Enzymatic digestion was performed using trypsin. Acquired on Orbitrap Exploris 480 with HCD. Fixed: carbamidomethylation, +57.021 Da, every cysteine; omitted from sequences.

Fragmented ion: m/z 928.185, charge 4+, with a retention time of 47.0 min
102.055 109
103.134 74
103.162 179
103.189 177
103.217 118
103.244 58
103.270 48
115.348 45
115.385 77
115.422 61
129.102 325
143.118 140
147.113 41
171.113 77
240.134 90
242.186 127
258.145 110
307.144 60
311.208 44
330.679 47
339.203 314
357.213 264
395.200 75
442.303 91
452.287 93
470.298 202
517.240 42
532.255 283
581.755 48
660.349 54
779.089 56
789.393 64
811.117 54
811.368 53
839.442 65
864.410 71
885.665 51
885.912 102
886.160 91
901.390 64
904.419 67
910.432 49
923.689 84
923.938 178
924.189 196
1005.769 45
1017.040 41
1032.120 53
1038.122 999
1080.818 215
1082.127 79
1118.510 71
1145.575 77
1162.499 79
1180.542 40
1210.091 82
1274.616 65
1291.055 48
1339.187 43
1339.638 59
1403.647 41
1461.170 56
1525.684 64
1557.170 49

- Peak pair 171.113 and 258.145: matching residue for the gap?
  Gap 87.032: serine (S), residue mass 87.032.

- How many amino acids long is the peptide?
  It contains 31 residues.

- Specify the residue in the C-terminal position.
  Lysine, symbol K.

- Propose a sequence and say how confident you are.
  GLSVIKPPTDEQQQRPQEEEEEEEDEKPQCK (confidence 0.99)

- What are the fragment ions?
  y(25)(3+) 1038.122 | y(1)-18 129.102 | b(4)-18 339.203 | y(4) 532.255 | b(4) 357.213 | y(26)(3+) 1080.818 | b(5) 470.298 | prec-18(4+) iso2 924.189 | prec-18(4+) iso1 923.938 | a(2) 143.118 | int IK 242.186 | b(3) 258.145 | imm(E) 102.055 | y(29)(4+) iso1 885.912 | b(5)-18 452.287 | y(29)(4+) iso2 886.160 | a(5) 442.303 | b(3)-18 240.134 | prec-18(4+) 923.689 | b(21)(2+) 1210.091 | y(9) 1162.499 | b(2) 171.113 | b(20)(2+) 1145.575 | y(6)(2+) 395.200 | y(27)(3+) 1118.510 | y(7) 904.419 | b(22)(2+) 1274.616 | b(15)(2+) 839.442 | y(6) 789.393 | b(26)(2+) 1525.684 | y(21)(3+) 901.390 | y(2) 307.144 | b(25)(2+) 1461.170 | y(5) 660.349 | y(29)(4+) 885.665 | y(9)(2+) 581.755 | y(5)(2+) 330.679 | y(24)(3+) 1005.769 | y(8)(2+) 517.240 | b(24)(2+) 1403.647 | y(1) 147.113 | y(29)(3+) 1180.542